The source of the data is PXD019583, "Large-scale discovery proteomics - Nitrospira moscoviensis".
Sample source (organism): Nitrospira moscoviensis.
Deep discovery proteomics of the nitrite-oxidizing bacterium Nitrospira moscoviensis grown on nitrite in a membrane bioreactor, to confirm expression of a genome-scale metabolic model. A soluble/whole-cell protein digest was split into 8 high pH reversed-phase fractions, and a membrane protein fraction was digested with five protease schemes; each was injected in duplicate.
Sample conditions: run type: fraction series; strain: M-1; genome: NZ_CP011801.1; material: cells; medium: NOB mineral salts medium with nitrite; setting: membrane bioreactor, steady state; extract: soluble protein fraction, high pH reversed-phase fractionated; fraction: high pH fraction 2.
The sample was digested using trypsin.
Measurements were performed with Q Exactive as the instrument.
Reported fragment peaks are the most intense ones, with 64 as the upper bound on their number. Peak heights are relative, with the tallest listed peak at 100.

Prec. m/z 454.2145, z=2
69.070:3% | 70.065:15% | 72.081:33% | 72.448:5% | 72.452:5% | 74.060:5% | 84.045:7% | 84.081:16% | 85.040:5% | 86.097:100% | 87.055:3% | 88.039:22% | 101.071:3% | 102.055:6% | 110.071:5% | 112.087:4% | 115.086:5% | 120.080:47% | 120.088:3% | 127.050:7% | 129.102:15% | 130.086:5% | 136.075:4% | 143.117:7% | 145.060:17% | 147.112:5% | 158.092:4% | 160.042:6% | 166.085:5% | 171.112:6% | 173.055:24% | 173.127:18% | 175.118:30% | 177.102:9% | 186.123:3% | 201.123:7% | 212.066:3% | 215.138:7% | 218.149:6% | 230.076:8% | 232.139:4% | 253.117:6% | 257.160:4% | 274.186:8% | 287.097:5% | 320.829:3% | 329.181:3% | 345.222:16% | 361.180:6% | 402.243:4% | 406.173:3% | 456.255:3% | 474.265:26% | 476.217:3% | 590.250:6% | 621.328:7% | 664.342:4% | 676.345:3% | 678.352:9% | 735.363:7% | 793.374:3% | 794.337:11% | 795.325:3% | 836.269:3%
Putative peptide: DGGGFEAVR [0.99]
Calculated mass: 906.4195 Da
Precursor mass error: -5.6 ppm
Bonds covered: 7 of 8
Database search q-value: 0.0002
Protein: histidine kinase (NITMOv2_0155, A0A0K2G6N8)
Taxon: Nitrospira moscoviensis
Observed mass: 906.414 Da
Order not shown by the fragments: D1-G2
Assigned peaks: Imm-V 72.081; Imm-E-H2O 84.045; a1 88.039; Imm-E 102.055; Imm-R-NH3 112.087; Imm-F 120.080; internal-AV-CO 143.117; a2 145.060; y1-NH3 158.092; internal-AV 171.112; b2 173.055; y1 175.118; b3-H2O 212.066; b3 230.076; y2-NH3 257.160; y2 274.186; b4 287.097; y3 345.222; y4-H2O 456.255; y4 474.265; y5 621.328; y6 678.352